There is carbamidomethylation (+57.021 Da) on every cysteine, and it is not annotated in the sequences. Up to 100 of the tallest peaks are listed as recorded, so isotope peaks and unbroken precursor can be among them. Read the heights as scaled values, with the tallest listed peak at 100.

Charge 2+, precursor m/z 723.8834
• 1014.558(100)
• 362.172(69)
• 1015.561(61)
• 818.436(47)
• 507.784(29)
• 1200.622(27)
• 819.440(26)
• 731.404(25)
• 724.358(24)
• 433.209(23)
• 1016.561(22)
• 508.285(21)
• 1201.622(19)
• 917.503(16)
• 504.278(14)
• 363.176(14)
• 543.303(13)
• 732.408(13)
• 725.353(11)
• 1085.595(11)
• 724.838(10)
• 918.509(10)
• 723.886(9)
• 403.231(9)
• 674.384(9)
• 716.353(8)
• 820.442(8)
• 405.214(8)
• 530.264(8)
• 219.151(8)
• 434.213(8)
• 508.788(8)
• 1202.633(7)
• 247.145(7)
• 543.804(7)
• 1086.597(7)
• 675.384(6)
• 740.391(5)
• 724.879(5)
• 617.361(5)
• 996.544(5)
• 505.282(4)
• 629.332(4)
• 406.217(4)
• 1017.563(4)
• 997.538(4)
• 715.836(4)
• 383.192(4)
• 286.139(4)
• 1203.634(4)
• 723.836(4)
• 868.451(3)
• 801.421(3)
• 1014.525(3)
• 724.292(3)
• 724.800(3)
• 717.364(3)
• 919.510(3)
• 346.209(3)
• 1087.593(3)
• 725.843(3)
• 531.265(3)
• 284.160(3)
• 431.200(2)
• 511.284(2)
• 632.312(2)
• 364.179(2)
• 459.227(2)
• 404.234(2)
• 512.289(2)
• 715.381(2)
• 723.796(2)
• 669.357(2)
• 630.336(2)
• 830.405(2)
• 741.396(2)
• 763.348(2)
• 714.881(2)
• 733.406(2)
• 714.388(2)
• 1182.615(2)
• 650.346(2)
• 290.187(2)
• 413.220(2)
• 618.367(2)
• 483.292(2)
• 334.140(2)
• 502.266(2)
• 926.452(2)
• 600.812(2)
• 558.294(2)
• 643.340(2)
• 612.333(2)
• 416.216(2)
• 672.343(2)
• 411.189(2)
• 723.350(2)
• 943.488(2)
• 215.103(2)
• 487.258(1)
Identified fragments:
internal VD	215.103
a2	219.151
b2	247.145
internal PVS	284.160
internal VDA	286.139
y3	346.209
b3	362.172
b3 isotope	363.176
b3 2nd isotope	364.179
internal VDAP	383.192
y4	403.231
y4 isotope	404.234
a4	405.214
a4 isotope	406.217
b4	433.209
b4 isotope	434.213
a5	502.266
y5	504.278
y5 isotope	505.282
y11++	507.784
y11++ isotope	508.285
y11++ 2nd isotope	508.788
internal PVSGGI	511.284
b5	530.264
b5 isotope	531.265
y12++	543.303
y12++ isotope	543.804
y13++	600.812
y6	617.361
y6 isotope	618.367
b6	629.332
b6 isotope	630.336
y14++	650.346
y7	674.384
y7 isotope	675.384
parent-H2O++	714.881
parent-H2O++ isotope	715.381
parent++	723.886
y8	731.404
y8 isotope	732.408
y8 2nd isotope	733.406
y9	818.436
y9 isotope	819.440
y9 2nd isotope	820.442
b9	830.405
y10	917.503
y10 isotope	918.509
y10 2nd isotope	919.510
b10	943.488
y11-H2O	996.544
y11	1014.558
y11 isotope	1015.561
y11 2nd isotope	1016.561
y11 3rd isotope	1017.563
y12	1085.595
y12 isotope	1086.597
y12 2nd isotope	1087.593
y13-H2O	1182.615
y13	1200.622
y13 isotope	1201.622
y13 2nd isotope	1202.633
y13 3rd isotope	1203.634
Best hit: FVDAPVSGGITGAQK - 0.99
Modified residues: none | Elemental formula: C64H103N17O21 | Error: +0.6 ppm | Intensity explained: 84% | Bond coverage: 12 of 14 | Measured neutral mass: 1445.752 Da | Peptide ends: one end was not made by the enzyme | Order taken from the database: A13-K15

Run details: Sample: Adineta vaga. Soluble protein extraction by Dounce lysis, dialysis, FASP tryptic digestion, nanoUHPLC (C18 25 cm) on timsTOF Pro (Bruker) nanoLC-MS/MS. Experimental condition: material: whole animal soluble protein extract. Protease for the digest: trypsin. The instrument was timsTOF Pro.